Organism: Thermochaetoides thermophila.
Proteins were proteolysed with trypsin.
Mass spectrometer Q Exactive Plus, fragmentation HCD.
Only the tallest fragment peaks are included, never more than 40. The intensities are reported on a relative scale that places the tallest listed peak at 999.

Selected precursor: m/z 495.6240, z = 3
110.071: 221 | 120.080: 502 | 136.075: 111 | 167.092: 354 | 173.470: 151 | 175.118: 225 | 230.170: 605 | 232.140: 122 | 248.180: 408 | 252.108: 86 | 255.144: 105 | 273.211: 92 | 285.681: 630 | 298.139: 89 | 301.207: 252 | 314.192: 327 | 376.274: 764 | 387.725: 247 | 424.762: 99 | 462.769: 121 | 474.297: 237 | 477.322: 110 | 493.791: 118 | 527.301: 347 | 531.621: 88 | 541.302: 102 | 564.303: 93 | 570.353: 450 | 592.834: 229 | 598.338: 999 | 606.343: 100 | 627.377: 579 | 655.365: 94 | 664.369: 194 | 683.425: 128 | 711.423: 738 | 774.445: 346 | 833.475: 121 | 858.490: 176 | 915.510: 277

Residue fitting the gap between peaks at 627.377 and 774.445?
That is a gap of 147.068, so it matches phenylalanine (F) (residue mass 147.068).

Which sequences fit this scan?
1. (tmt)-APEALFGH(cam)K(tmt): 0.90

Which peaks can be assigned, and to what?
ion	m/z
b4	598.338
y1	376.274
b5	711.423
y2^2	285.681
tag ion	230.170
y3	627.377
immonium F	120.080
y2	570.353
b3	527.301
y4	774.445
y3^2	314.192
b7	915.510
b1	301.207
y4^2	387.725
y8^2	592.834
immonium H	110.071
b6	858.490
a5	683.425
a1	273.211
PEA internal	298.139
GH(cam) internal	252.108